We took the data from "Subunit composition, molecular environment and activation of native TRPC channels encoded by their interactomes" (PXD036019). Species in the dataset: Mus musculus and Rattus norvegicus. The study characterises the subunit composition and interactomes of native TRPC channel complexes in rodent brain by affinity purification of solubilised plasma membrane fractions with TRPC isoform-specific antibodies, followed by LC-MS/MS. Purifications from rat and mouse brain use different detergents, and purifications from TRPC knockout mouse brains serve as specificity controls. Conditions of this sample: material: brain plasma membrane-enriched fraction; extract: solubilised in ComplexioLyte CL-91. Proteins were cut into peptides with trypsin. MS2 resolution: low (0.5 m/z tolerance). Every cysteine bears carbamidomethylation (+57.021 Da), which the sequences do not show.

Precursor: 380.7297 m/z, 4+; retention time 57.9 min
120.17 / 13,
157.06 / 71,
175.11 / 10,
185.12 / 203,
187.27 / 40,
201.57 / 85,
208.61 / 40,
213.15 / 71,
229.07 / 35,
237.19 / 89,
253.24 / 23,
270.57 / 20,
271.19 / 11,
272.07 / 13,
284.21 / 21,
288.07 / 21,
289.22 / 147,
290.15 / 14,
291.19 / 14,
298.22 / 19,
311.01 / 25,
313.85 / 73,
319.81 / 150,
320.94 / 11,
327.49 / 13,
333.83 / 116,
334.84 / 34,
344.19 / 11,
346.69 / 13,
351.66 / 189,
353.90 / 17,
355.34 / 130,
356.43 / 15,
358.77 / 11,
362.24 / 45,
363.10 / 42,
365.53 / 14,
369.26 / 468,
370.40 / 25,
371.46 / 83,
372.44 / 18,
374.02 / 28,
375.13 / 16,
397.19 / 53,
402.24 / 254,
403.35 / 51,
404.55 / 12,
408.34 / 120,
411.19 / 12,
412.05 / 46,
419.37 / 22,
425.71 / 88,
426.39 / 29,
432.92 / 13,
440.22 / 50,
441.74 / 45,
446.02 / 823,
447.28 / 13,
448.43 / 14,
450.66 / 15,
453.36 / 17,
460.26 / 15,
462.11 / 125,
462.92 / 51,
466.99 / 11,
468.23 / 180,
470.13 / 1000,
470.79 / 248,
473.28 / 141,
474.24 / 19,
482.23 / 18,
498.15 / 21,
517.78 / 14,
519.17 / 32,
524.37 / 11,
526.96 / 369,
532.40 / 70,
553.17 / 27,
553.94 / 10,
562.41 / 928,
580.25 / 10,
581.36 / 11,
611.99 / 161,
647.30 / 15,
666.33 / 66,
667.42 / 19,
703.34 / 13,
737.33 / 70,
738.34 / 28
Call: LALVALGEHAELRK (prob. 99%)
Chemical formula: C68H118N20O19
Theoretical neutral mass: 1518.8882 Da
Backbone bonds with an ion: 6 of 13
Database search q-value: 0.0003
Measured neutral mass: 1518.890 Da
Order taken from the database: L1-A2, E8-K14
Fragment matches: 157.06 -> a2+ | 185.12 -> b2+ | 319.81 -> b7++ | 351.66 -> y9+++ | 397.19 -> b4+ | 408.34 -> y11+++ | 441.74 -> y7++ | 446.02 -> y12+++ | 468.23 -> b5+ | 470.13 -> y8++ | 526.96 -> y9++ | 562.41 -> y10++ | 611.99 -> y11++